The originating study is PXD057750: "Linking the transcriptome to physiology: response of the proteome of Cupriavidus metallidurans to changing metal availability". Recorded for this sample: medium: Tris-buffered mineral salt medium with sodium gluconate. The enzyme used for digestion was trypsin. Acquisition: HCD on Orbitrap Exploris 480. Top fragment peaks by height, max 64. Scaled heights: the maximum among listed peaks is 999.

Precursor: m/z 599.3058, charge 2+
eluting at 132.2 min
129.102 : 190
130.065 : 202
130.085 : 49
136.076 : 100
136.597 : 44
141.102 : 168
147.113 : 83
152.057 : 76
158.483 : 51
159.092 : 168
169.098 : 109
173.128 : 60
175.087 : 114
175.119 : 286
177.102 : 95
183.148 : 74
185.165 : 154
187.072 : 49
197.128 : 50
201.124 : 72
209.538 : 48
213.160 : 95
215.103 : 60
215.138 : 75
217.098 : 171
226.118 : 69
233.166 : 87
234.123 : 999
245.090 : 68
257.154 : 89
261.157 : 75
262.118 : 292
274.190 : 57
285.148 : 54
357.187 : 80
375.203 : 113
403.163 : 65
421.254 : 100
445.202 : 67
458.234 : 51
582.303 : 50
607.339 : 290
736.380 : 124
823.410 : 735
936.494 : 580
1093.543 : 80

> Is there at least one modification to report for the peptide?
No modification to report.

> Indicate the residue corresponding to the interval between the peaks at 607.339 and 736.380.
Between the peaks lies a gap of 129.041, matching glutamate (E), for which the residue mass is 129.043.

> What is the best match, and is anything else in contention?
NFLSEWFVR [firm, 99%]

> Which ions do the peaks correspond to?
175.119 y1+
274.190 y2+
421.254 y3+
607.339 y4+
736.380 y5+
823.410 y6+
936.494 y7+
262.118 b2+
375.203 b3+
245.090 b2-NH3+
357.187 b3-H2O+
445.202 b4-NH3+
234.123 a2+
173.128 int(LS-CO)
201.124 int(LS)
403.163 int(SEW)
159.092 imm. W